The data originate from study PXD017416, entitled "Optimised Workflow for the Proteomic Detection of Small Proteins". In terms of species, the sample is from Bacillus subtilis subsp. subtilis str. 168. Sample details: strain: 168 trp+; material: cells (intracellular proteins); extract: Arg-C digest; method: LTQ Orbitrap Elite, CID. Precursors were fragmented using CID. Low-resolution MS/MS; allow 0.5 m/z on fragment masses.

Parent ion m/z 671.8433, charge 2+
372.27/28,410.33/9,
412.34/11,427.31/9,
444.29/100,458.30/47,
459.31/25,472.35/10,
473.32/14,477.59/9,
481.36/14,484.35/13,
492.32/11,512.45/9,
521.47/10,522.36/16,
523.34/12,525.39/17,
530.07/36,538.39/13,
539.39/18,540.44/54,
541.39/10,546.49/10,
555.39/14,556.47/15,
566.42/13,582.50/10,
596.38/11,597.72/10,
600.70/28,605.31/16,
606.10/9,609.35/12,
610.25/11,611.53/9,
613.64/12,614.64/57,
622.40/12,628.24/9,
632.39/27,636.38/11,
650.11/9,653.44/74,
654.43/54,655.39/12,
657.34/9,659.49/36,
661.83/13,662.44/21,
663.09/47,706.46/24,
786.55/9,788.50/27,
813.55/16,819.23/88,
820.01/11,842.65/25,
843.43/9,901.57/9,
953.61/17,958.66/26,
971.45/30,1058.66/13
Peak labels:
- y4, 372.27
- y5 +T, 473.32
- y6 +G, 530.07
- y7 +E, 659.49
- y8 +E, 788.50
- y9 +L, 901.57
- y10 +G, 958.66
- b6, 555.39
- b8 +EE, 813.55
- b10 +GT, 971.45
- b10-H2O, 953.61
- precursor-H2O++, 663.09
Leading candidate: AALEGLEEGTPAGK, secure
PTMs: none
Elemental formula: C57H95N15O22
Theoretical neutral mass: 1341.6776 Da
Precursor error: -4.1 ppm
Matched intensity: 22%
Bonds covered: 7 of 13
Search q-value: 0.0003
From protein: Orotidine 5'-phosphate decarboxylase (pyrF, P25971)
Position in protein: 98-111
Taxon: Bacillus subtilis
Peptide ends: one end was not made by the enzyme